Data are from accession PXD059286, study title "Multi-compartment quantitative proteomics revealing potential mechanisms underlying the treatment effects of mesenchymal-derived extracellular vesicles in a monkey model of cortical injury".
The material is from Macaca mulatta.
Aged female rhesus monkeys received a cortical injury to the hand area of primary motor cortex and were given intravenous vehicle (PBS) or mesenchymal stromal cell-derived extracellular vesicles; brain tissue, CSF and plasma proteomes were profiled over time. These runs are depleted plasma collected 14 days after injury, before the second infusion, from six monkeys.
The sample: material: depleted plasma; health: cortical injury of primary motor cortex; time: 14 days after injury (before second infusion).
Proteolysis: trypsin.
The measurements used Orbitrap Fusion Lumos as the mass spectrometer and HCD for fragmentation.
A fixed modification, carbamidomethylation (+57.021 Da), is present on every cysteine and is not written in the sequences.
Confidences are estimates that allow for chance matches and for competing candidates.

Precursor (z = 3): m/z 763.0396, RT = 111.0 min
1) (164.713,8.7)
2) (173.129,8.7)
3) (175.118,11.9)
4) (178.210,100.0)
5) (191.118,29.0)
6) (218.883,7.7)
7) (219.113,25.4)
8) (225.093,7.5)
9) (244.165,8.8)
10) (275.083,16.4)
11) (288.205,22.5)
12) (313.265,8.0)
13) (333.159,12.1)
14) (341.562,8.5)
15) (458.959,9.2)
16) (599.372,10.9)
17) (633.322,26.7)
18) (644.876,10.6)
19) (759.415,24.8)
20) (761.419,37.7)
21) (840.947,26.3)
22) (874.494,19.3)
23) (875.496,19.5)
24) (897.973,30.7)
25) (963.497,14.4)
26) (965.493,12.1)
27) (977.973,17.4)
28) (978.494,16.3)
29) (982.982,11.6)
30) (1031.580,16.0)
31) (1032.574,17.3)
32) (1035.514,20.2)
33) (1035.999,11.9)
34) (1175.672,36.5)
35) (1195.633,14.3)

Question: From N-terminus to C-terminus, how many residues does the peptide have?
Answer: The peptide has 19 residues.

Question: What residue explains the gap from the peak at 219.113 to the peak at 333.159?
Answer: The step is 114.046; asparagine (N) has residue mass 114.043 and matches it.

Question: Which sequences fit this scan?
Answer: FANCNYNDISTLLKESELR (prob. 99%)

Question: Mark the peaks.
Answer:
175.12 y1
288.21 y2
633.32 y5
761.42 y6
874.49 y7
1175.67 y10
644.88 y11^2+
759.42 y13^2+
840.95 y14^2+
897.97 y15^2+
977.97 y16^2+
219.11 b2
333.16 b3
191.12 a2
275.08 int NC
875.50 y7 isotope

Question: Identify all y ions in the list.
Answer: y1, y2, y5, y6, y7, y10, y11, y13, y14, y15 and y16.

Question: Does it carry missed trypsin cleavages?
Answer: Missed sites: 1, after K14.